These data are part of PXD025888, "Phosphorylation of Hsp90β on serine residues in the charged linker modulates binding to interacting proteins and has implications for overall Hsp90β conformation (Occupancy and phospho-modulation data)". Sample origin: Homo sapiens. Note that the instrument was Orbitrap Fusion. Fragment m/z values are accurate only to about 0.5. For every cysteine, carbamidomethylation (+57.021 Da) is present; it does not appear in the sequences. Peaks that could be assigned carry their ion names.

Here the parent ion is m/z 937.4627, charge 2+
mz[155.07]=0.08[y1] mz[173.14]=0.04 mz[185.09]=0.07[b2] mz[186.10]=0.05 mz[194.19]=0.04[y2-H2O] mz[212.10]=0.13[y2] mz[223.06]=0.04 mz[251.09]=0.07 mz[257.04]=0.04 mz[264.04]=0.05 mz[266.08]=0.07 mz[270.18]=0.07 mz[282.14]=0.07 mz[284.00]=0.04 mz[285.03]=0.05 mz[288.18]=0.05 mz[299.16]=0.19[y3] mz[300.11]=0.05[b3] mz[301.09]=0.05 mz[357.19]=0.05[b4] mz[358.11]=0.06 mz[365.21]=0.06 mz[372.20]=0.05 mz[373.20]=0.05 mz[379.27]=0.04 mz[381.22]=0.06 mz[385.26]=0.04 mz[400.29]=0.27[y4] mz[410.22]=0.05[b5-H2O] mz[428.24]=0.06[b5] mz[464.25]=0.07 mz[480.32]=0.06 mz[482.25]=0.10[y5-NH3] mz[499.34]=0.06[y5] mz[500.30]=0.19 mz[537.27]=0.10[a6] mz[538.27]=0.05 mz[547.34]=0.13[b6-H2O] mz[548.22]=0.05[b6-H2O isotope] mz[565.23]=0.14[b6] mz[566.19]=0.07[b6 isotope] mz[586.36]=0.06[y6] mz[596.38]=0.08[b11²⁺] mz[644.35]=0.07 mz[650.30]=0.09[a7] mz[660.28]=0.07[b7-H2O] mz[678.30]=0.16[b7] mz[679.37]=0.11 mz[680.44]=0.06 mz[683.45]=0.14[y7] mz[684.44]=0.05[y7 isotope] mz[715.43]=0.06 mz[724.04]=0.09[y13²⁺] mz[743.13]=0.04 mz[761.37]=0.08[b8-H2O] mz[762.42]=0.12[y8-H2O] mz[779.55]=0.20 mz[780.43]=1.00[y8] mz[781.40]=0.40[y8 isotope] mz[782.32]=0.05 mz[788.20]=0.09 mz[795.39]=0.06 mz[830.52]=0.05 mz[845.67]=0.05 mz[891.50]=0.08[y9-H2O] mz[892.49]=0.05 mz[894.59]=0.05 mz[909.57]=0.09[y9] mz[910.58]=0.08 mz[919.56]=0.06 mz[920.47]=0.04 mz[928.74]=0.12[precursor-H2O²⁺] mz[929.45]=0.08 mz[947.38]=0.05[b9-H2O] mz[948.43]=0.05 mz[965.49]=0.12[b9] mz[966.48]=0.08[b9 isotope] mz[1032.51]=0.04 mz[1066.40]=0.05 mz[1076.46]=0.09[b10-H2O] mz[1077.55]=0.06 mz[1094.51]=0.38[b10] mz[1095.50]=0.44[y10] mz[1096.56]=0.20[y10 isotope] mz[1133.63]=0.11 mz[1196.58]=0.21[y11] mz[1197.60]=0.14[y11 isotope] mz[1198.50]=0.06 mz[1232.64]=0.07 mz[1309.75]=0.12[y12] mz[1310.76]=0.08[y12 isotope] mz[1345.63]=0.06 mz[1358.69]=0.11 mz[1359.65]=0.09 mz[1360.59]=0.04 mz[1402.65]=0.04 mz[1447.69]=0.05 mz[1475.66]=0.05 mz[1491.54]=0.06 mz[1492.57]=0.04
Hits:
1. SPDGAHLTWEPPSVTSGK[+8.0142] - 99%
PTMs: a heavy SILAC label on K18; Calculated monoisotopic mass: 1872.9097 Da; Mass error: +0.6 ppm; Intensity explained: 63%; Organism: Homo sapiens